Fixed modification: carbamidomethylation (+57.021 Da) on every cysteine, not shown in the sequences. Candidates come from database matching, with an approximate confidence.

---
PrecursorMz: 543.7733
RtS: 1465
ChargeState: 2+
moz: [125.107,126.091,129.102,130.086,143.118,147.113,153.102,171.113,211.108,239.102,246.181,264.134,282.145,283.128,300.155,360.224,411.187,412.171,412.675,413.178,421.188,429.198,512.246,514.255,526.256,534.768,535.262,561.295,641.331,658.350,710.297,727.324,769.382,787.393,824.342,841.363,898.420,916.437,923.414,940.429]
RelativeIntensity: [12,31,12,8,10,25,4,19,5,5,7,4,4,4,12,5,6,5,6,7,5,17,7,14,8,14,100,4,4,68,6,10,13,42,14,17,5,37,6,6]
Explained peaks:
147.113 y1
246.181 y2
360.224 y3
561.295 y5
658.350 y6
787.393 y7
916.437 y8
171.113 b1
300.155 b2
429.198 b3
526.256 b4
727.324 b6
841.363 b7
421.188 b7 2+
940.429 b8
129.102 y1-H2O
130.086 y1-NH3
641.331 y6-NH3
769.382 y7-H2O
898.420 y8-H2O
282.145 b2-H2O
283.128 b2-NH3
411.187 b3-H2O
412.171 b3-NH3
710.297 b6-NH3
824.342 b7-NH3
412.675 b7-NH3 2+
923.414 b8-NH3
143.118 a1
534.768 precursor-H2O 2+
535.262 precursor-NH3 2+
413.178 int(PSNN)
512.246 int(PSNNV)
Match: (+42.01)-KEEPSNNVK 0.99
Formula: C45H75N13O18; Calculated monoisotopic mass: 1085.5353 Da; Precursor mass error: -3.0 ppm; Share of listed intensity explained: 87%; Protein: Importin subunit beta-1 (KPNB1, Q14974); Precursor neutral mass: 1085.532 Da; Order not fixed by the main ion series: S5-N6

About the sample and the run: Organism: Homo sapiens. The protease used was trypsin. The method of fragmentation was HCD.